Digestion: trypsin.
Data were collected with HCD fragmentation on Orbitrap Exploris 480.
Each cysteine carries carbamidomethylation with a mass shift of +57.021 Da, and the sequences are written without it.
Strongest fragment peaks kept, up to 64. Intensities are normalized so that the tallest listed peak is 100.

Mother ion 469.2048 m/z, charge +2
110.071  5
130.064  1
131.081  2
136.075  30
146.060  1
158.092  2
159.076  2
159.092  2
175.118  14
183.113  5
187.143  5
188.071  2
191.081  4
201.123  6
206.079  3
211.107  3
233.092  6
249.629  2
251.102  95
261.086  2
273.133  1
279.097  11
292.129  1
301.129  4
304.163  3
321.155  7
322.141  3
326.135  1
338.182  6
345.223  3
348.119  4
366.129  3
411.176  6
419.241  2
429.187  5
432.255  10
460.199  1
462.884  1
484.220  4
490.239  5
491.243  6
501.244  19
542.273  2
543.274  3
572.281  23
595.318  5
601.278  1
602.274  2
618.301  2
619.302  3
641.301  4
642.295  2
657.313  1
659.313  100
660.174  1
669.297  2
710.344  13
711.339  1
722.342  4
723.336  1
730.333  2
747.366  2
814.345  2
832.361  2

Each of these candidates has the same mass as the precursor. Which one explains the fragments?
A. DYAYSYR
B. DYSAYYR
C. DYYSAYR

The peptide is DYSAYYR (B).

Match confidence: confident
Ions assigned: {"131.081": "internal SA-CO", "136.075": "immonium Y", "158.092": "y1-NH3", "159.076": "internal SA", "175.118": "y1", "251.102": "a2", "261.086": "b2-H2O", "279.097": "b2", "321.155": "y2-NH3", "322.141": "internal YSA", "338.182": "y2", "348.119": "b3-H2O", "366.129": "b3", "460.199": "prec-H2O++", "484.220": "y3-NH3", "501.244": "y3", "572.281": "y4", "641.301": "y5-H2O", "659.313": "y5"}
Probably co-isolated: HYQINQQWER, 3+, precursor 467.89. Ions: b2 301.129, y2 304.163, b3 429.187, y3 490.239, b4 542.273, y4 618.301